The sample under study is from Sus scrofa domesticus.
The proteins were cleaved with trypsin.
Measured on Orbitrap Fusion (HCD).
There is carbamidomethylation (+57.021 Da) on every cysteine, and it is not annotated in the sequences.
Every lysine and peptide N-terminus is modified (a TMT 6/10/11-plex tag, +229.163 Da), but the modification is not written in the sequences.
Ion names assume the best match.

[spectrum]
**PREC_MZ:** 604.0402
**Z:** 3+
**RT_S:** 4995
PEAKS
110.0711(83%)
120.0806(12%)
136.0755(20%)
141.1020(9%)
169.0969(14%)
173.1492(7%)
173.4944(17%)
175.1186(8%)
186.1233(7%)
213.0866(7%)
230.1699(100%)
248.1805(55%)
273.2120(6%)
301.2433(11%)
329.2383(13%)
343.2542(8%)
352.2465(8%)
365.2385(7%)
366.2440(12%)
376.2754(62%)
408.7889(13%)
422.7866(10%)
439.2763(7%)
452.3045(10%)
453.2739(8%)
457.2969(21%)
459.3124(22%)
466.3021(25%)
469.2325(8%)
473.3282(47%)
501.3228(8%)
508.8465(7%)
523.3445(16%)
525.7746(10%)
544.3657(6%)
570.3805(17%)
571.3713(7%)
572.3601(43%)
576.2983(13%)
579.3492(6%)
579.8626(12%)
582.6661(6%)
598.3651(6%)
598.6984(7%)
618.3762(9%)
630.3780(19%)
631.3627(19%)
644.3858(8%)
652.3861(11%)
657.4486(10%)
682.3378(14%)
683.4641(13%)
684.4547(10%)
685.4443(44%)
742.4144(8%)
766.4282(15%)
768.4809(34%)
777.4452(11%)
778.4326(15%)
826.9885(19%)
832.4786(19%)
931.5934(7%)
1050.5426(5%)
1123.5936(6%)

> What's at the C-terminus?
Lysine, symbol K.

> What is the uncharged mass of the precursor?
(m/z − 1.00728) × 3 = 1809.099 Da.

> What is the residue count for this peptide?
10 amino acid residues.

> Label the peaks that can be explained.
[(230.1699, "whole tag"), (376.2754, "y1"), (466.3021, "b5^2"), (457.2969, "b5-H2O^2"), (523.3445, "y2"), (766.4282, "y4"), (120.0806, "imm(F)"), (579.8626, "b7^2"), (366.2440, "b3^2"), (652.3861, "y3"), (422.7866, "b4^2"), (644.3858, "b8^2"), (598.6984, "parent-NH3^3 iso1"), (931.5934, "b5"), (598.3651, "parent-NH3^3")]

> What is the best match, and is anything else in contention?
KGSLSINEFK, secure

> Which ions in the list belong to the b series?
b3, b4, b5, b7 and b8.

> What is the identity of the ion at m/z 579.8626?
m/z 579.8626 is due to b7^2, that is, the first 7 residues (KGSLSIN), charge 2+.

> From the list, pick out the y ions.
y1, y2, y3 and y4.

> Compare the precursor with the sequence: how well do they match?
We calculate m/z 604.0396, so the error is +1.0 ppm.